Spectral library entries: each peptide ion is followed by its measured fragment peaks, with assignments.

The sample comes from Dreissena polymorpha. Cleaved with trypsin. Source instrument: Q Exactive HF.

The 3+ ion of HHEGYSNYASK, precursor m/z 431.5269
98.985 (88.2)
102.055 (5.1) (Imm-E)
110.072 (22.6) (Imm-H)
119.049 (4.2)
129.102 (38.4) (y1-H2O)
130.087 (5.6) (y1-NH3)
136.076 (100.0) (Imm-Y)
147.113 (7.5) (y1)
158.964 (31.6)
183.940 (3.5)
202.082 (4.3)
208.953 (31.8)
210.950 (15.4)
213.799 (10.9)
213.822 (5.2)
216.134 (4.3) (y2-H2O)
231.099 (5.4) (b4(2+))
234.146 (20.9) (y2)
244.167 (4.6)
258.097 (4.7)
275.125 (32.4) (b2)
298.633 (13.9)
305.183 (12.8) (y3)
306.119 (5.1)
311.686 (7.1)
320.123 (4.5)
320.918 (5.7)
344.976 (43.9)
345.685 (4.5)
345.973 (6.4)
352.125 (15.9)
355.123 (4.8)
359.028 (4.1)
360.031 (4.8)
361.027 (42.8)
362.025 (5.1)
386.156 (7.5) (b3-H2O)
391.164 (4.3)
409.733 (25.4)
415.035 (20.6)
461.188 (16.0) (b4)
468.243 (6.0) (y4)
582.282 (4.0) (y5)
622.368 (4.0)
Certainty: firm

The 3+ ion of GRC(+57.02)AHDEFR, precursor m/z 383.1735
84.081 (20.5)
86.097 (6.2)
88.040 (1.7) (Imm-D)
93.045 (2.1)
100.051 (2.4)
110.072 (83.2) (Imm-H)
112.087 (5.7) (Imm-R-NH3)
113.071 (1.7)
115.087 (2.7)
116.071 (5.9)
120.081 (11.7) (Imm-F)
129.102 (41.9)
133.044 (3.0) (Imm-C(cam))
143.118 (4.9)
147.112 (1.9)
152.111 (1.8)
158.093 (7.5) (y1-NH3)
173.587 (1.8)
175.119 (27.4) (y1)
190.098 (5.8)
197.104 (9.0) (b2-NH3)
204.080 (1.9)
209.105 (1.9) (AH internal)
213.757 (7.8)
214.132 (9.3) (b2)
217.081 (1.8) (DE-CO internal)
219.604 (2.0)
232.130 (1.8)
233.603 (1.8)
240.610 (5.1)
245.077 (5.7) (DE internal)
251.150 (2.1)
253.095 (1.8) (HD internal)
255.123 (7.3)
261.661 (7.4)
262.162 (7.4)
269.122 (5.3)
272.172 (3.1)
277.634 (100.0)
291.632 (9.1) (b5(2+))
303.213 (1.7)
305.159 (11.2) (y2-NH3)
313.154 (5.4)
322.187 (32.7) (y2)
346.165 (4.7) (a3)
349.145 (15.1) (b6(2+))
352.161 (8.2) (y5(2+))
363.827 (2.3)
374.160 (18.5) (b3)
377.171 (1.7) (precursor-H2O(3+))
400.174 (1.9)
413.668 (3.1) (b7(2+))
417.203 (31.6) (a4)
433.220 (5.3) (y3-H2O)
445.197 (20.2) (b4)
451.229 (21.7) (y3)
460.793 (2.2)
511.819 (1.7)
522.314 (9.4)
546.262 (2.2)
548.245 (2.0) (y4-H2O)
566.257 (36.4) (y4)
674.362 (4.7)
703.304 (3.0)
Certainty: firm

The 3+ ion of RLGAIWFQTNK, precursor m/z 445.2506
101.071 (4.0) (Imm-Q)
120.081 (55.9) (Imm-F)
129.102 (24.4) (y1-H2O)
130.065 (14.5)
130.086 (5.6) (y1-NH3)
132.081 (11.1)
141.102 (1.7)
147.113 (9.6) (y1)
159.092 (100.0) (Imm-W)
165.102 (7.5)
169.076 (4.3)
170.060 (15.2)
184.108 (3.9)
187.087 (14.4)
195.075 (1.3)
201.123 (1.2)
212.102 (4.1)
213.434 (7.6)
216.098 (1.4) (TN internal)
225.171 (3.4)
226.118 (8.0)
234.128 (1.7)
243.144 (1.3) (y2-H2O)
244.130 (1.9) (y2-NH3)
259.106 (1.8)
261.156 (13.4) (y2)
276.134 (9.9) (FQ internal)
289.133 (5.2)
306.159 (5.0) (WF-CO internal)
326.145 (1.8)
327.169 (1.5)
327.213 (5.7) (b3)
334.154 (2.5) (WF internal)
345.179 (1.4) (y3-NH3)
353.227 (2.5)
359.028 (5.3)
362.203 (21.2) (y3)
370.255 (31.0) (a4)
381.224 (2.4) (b4-NH3)
398.251 (59.2) (b4)
403.696 (3.5) (y6-NH3(2+))
455.226 (1.5)
466.313 (2.4)
472.250 (9.7) (y4-H2O)
473.235 (16.0) (y4-NH3)
474.230 (1.4)
483.340 (67.4) (a5)
483.421 (2.1)
490.263 (7.9) (y4)
511.335 (50.4) (b5)
568.357 (1.4)
602.293 (1.6)
619.320 (2.2) (y5-H2O)
620.310 (1.6) (y5-NH3)
637.329 (25.0) (y5)
669.423 (18.4) (a6)
697.410 (13.6) (b6)
806.376 (1.8) (y6-NH3)
816.479 (1.5)
823.399 (2.4)
Certainty: firm

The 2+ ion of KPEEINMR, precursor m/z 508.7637
72.082 (1.5)
74.061 (11.7)
84.045 (5.9) (Imm-E-H2O)
84.081 (100.0) (Imm-K-NH3)
86.097 (23.1) (Imm-L/I)
87.056 (2.4) (Imm-N)
101.071 (2.9)
101.108 (8.3) (a1)
102.056 (2.8) (Imm-E)
104.053 (5.7) (Imm-M)
105.146 (1.5)
110.071 (7.4)
115.051 (2.1)
116.071 (1.6)
120.081 (10.7)
127.087 (11.1)
129.102 (45.4)
130.086 (2.3)
136.076 (15.7)
147.113 (8.5)
169.134 (1.8)
170.092 (2.4)
175.119 (12.2) (y1)
187.144 (6.8)
198.088 (2.0)
199.108 (8.2)
209.127 (1.9) (b2-NH3)
213.008 (10.3)
226.155 (8.2) (b2)
227.102 (2.7)
234.145 (2.0)
235.092 (1.8)
237.124 (1.6)
283.177 (3.2)
292.166 (1.7)
321.178 (4.6)
322.186 (5.0)
356.144 (5.2) (PEE internal)
392.194 (2.3)
403.176 (2.5) (y3-NH3)
407.201 (6.3)
420.201 (2.4) (y3)
431.223 (2.1)
432.210 (3.2)
444.713 (9.5) (y7(2+))
449.238 (2.1)
499.758 (3.2) (precursor-H2O(2+))
500.252 (2.4) (precursor-NH3(2+))
528.762 (1.7)
529.254 (2.0)
533.285 (8.4) (y4)
562.320 (2.7)
597.784 (1.9)
662.330 (16.1) (y5)
663.353 (5.4)
679.295 (1.7)
715.315 (2.5)
773.358 (2.2) (y6-H2O)
791.371 (17.1) (y6)
888.423 (38.3) (y7)
Certainty: firm

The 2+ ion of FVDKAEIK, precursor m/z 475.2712
70.066 (3.6)
72.081 (24.3) (Imm-V)
74.060 (1.1)
84.045 (1.7) (Imm-E-H2O)
84.081 (26.1) (Imm-K-NH3)
86.097 (17.6) (Imm-L/I)
102.056 (1.8) (Imm-E)
110.071 (3.8)
112.087 (1.3)
120.081 (100.0) (Imm-F)
127.087 (1.5)
129.066 (1.7)
129.102 (29.7) (y1-H2O)
130.086 (16.7) (y1-NH3)
133.043 (1.2)
136.076 (5.0)
147.113 (26.0) (y1)
173.129 (2.0)
175.119 (6.9)
197.129 (3.4)
201.086 (1.5) (AE internal)
214.382 (4.5)
215.139 (4.5)
219.149 (59.7) (a2)
226.118 (6.7)
228.134 (1.3)
244.129 (5.7) (DK internal)
247.143 (9.8) (b2)
260.197 (17.3) (y2)
297.156 (1.9)
315.164 (1.6) (DKA internal)
329.181 (1.4) (KAE internal)
352.202 (2.4) (y6(2+))
362.169 (1.8) (b3)
371.229 (3.9) (y3-H2O)
389.240 (1.8) (y3)
401.735 (5.2) (y7(2+))
426.195 (1.5)
442.265 (2.2) (y4-H2O)
444.208 (9.5) (DKAE internal)
460.277 (9.7) (y4)
470.259 (1.7)
500.743 (1.6)
529.297 (4.2)
543.282 (6.1) (b5-H2O)
557.292 (6.6)
561.296 (1.8) (b5)
570.362 (2.0) (y5-H2O)
588.372 (10.3) (y5)
656.361 (1.3)
685.385 (1.8) (y6-H2O)
690.340 (6.2) (b6)
703.398 (29.6) (y6)
802.459 (7.2) (y7)
803.442 (1.5) (b7)
Certainty: firm